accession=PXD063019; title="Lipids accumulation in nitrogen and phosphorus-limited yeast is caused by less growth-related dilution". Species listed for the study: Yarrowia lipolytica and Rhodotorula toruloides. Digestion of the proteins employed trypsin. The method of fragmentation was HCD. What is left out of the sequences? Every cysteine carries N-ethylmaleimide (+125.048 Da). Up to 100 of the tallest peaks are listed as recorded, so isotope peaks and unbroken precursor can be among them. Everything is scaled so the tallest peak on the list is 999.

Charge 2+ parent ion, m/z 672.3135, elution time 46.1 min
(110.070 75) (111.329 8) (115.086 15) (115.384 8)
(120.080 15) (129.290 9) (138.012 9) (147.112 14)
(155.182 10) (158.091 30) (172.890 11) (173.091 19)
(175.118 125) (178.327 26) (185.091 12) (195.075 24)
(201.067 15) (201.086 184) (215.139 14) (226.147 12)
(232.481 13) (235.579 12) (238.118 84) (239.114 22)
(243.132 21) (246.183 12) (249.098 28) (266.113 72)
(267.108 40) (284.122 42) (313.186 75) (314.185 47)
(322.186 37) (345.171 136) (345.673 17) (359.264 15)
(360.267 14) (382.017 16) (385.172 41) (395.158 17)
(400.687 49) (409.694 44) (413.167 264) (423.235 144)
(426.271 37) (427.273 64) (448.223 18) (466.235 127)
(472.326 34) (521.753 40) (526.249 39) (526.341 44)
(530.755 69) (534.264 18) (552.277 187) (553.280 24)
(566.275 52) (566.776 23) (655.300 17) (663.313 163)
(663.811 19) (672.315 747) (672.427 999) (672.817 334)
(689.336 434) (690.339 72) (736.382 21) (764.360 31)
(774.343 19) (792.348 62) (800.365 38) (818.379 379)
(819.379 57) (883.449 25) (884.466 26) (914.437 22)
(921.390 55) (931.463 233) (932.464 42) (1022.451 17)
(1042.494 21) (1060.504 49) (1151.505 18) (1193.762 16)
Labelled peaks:
672.315	prec²⁺
689.336	y5
818.379	y6
672.817	prec²⁺ M+1
413.167	b4
931.463	y7
552.277	y4
201.086	int. AE
663.313	prec-H2O²⁺
423.235	y3
345.171	y5²⁺
466.235	y7²⁺
175.118	y1
110.070	Imm-H
690.339	y5 M+1
266.113	b3-H2O
530.755	y8²⁺
792.348	b7
819.379	y6 M+1
921.390	b8
566.275	y9²⁺
1060.504	y8
400.687	y6-H2O²⁺
409.694	y6²⁺
932.464	y7 M+1
284.122	b3
385.172	a4
267.108	int. EH
521.753	y8-H2O²⁺
526.249	b5
800.365	y6-H2O
322.186	y2
764.360	a7
158.091	y1-NH3
249.098	int. EH-H2O
195.075	b2-H2O
553.280	y4 M+1
566.776	y9²⁺ M+1
914.437	y7-NH3
239.114	int. EH-CO
1042.494	y8-H2O
243.132	int. EL
663.811	prec-H2O²⁺ M+1
173.091	int. TA
774.343	b7-H2O
534.264	y4-H2O
1151.505	b10-H2O
395.158	b4-H2O
655.300	b6
1022.451	b9
345.673	y5²⁺ M+1
120.080	Imm-F
215.139	int. EL-CO
185.091	a2
Likeliest peptide: [Glu->pyro-Glu]-ETAELEHETFR (moderate, 75%); else other (very weak, 25%)